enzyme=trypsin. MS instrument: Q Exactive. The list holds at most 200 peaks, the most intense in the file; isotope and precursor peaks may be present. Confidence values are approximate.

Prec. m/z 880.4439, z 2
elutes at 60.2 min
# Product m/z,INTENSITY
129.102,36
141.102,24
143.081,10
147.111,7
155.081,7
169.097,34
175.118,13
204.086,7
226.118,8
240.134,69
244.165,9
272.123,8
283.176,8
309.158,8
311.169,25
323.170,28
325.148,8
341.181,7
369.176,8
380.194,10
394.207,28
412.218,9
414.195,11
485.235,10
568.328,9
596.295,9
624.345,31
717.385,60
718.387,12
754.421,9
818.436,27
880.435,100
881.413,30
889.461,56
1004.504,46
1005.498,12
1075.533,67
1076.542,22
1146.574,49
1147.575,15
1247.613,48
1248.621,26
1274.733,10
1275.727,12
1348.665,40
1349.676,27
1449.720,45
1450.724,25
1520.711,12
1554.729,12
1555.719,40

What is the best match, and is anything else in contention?
  APAATTTAADATPSGSLTR (0.99)

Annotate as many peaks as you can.
240.13 b3 | 1075.53 y11 | 717.39 y7 | 889.46 y9 | 1146.57 y12 | 1247.61 y13 | 1004.50 y10 | 1449.72 y15 | 1348.67 y14 | 169.10 b2 | 394.21 b5-H2O | 1349.68 y14 iso1 | 818.44 y8 | 1248.62 y13 iso1 | 311.17 b4 | 1450.72 y15 iso1 | 141.10 a2 | 1076.54 y11 iso1 | 1147.58 y12 iso1 | 175.12 y1 | 718.39 y7 iso1 | 143.08 AA internal | 412.22 b5 | 596.30 b7-H2O | 283.18 a4 | 341.18 PAAT internal

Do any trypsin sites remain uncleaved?
Zero.

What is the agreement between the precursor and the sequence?
Calculation gives m/z 880.4447, hence an error of -0.9 ppm.

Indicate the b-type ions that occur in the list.
b2, b3, b4 and b5.